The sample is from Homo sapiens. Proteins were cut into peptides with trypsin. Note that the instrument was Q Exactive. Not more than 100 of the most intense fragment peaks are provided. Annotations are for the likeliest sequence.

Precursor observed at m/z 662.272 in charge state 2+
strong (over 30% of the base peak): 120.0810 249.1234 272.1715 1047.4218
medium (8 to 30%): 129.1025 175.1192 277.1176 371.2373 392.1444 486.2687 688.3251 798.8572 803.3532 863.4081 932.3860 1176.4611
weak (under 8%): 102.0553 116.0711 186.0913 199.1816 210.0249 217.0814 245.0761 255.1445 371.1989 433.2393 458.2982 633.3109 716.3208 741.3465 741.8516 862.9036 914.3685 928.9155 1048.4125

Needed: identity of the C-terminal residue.
R, that is, arginine.

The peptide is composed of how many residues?
Length: 11 residues.

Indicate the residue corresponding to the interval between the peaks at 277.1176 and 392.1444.
A difference of 115.0268 is observed; it matches aspartate (D), residue mass 115.0269.

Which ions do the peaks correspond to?
175.12  y1
272.17  y2
371.24  y3
486.27  y4
688.33  y6
803.35  y7
932.39  y8
1047.42  y9
1176.46  y10
277.12  b2
392.14  b3
255.14  y2-NH3
249.12  a2
217.08  ED-CO internal
245.08  ED internal
102.06  imm(E)
120.08  imm(F)

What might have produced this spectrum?
FEDEDSDDVPR [0.99]

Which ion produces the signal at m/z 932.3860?
m/z: 932.3860 | Ion: y8 | Description: the last 8 residues (EDSDDVPR), charge 1+

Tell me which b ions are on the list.
b2 and b3.